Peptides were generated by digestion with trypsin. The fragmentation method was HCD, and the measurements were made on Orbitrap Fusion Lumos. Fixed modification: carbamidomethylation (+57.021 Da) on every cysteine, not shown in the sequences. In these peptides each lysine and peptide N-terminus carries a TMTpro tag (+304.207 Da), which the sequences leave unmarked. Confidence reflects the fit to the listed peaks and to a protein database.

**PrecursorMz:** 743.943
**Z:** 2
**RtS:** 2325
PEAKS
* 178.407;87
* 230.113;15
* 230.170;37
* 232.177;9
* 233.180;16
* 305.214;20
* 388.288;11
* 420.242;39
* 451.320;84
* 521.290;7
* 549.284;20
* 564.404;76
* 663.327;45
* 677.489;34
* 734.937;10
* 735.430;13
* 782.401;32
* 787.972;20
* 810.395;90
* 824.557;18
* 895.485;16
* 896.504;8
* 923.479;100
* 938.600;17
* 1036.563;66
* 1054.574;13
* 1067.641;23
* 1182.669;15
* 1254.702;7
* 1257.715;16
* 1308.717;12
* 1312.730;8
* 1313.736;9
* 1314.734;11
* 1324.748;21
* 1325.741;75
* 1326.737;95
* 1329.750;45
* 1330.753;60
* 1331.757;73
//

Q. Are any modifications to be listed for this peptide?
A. Negative.

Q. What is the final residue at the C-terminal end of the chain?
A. Lysine, written K.

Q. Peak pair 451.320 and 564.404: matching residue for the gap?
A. A residue mass of 113.084, that of leucine or isoleucine (L/I), matches the observed gap of 113.084.

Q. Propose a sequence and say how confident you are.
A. DENFILK
Estimated confidence: confident, 99%

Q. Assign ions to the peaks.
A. y1 at 451.320; y2 at 564.404; y3 at 677.489; y4 at 824.557; y5 at 938.600; y6 at 1067.641; b1 at 420.242; b2 at 549.284; b3 at 663.327; b4 at 810.395; b5 at 923.479; b6 at 1036.563; a2 at 521.290; a4 at 782.401; a5 at 895.485; parent-H2O 2+ at 734.937; parent-NH3 2+ at 735.430; intact tag at 305.214

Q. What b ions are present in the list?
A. b1, b2, b3, b4, b5 and b6.

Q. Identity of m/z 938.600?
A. m/z 938.600 corresponds to y5, i.e. the last 5 residues (NFILK), charge 1+.

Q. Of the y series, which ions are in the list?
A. y1, y2, y3, y4, y5 and y6.